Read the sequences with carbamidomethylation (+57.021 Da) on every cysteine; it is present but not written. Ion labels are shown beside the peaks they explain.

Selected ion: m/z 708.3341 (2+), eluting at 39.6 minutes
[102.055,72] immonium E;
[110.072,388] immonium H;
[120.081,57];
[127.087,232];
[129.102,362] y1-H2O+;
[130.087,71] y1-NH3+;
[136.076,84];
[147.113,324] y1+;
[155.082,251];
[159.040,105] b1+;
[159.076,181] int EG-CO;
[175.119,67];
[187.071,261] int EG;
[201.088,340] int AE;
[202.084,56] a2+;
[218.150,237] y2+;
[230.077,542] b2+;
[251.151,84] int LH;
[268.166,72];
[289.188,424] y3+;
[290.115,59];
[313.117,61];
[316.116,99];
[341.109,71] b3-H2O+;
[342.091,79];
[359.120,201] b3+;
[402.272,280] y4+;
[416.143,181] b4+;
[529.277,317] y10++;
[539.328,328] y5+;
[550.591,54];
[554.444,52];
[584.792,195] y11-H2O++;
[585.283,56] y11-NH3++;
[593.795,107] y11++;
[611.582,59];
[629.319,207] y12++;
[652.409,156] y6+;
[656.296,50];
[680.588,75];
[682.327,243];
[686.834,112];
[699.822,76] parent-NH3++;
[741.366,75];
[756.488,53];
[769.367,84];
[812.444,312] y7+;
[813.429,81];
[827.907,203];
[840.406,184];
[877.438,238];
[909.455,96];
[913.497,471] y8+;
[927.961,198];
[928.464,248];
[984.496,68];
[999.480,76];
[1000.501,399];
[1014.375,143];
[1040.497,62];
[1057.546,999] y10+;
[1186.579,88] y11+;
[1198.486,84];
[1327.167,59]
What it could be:
- (carb)-DAEGSTCLHLAAK, 0.99
PTMs: carbamylation on the N-terminus | Backbone bonds with an ion: 12 of 12 | Protein match: Histone-lysine N-methyltransferase EHMT1 (EHMT1, Q9H9B1) | Position in protein: 836-848 | Measured neutral mass: 1414.654 Da | Residues the ladder does not order: none

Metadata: Taxonomy: Homo sapiens. Recorded for this sample: strain: U2OS; treatment: untreated; time: 0 h; extract: His10-SUMO-2 conjugate purification (denaturing). Protein digestion was performed with trypsin. MS/MS fragmentation: HCD.